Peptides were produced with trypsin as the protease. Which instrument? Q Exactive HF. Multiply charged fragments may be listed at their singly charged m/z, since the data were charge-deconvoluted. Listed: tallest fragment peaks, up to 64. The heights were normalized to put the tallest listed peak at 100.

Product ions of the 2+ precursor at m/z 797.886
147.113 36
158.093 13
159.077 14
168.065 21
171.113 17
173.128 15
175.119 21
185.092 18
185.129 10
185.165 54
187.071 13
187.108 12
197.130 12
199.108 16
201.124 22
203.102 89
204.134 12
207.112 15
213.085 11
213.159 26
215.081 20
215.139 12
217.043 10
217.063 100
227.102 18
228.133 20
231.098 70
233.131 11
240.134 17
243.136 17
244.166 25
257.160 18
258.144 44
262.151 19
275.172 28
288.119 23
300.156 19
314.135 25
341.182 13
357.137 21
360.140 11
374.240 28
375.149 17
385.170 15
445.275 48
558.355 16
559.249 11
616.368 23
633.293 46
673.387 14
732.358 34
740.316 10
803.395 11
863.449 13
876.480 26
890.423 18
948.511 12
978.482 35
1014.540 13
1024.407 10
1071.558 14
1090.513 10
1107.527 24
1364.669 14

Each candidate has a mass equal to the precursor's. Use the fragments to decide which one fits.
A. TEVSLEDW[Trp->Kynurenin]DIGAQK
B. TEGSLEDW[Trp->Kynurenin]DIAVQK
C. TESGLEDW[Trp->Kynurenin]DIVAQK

The answer is B. Ion types: b and y; matched: 5 for A, 13 for B and 11 for C.

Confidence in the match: 90%
Interpreted peaks: 203.102 = a2, 231.098 = b2, 445.275 = y4, 258.144 = y2-NH3, 147.113 = y1, 978.482 = y8, 275.172 = y2, 374.240 = y3, 1107.527 = y9, 288.119 = b3, 357.137 = b4-H2O, 300.156 = internal DIA, 257.160 = y2-H2O, 375.149 = b4, 558.355 = y5, 1364.669 = y12, 673.387 = y6, 863.449 = y7, 213.085 = b2-H2O, 1090.513 = y9-NH3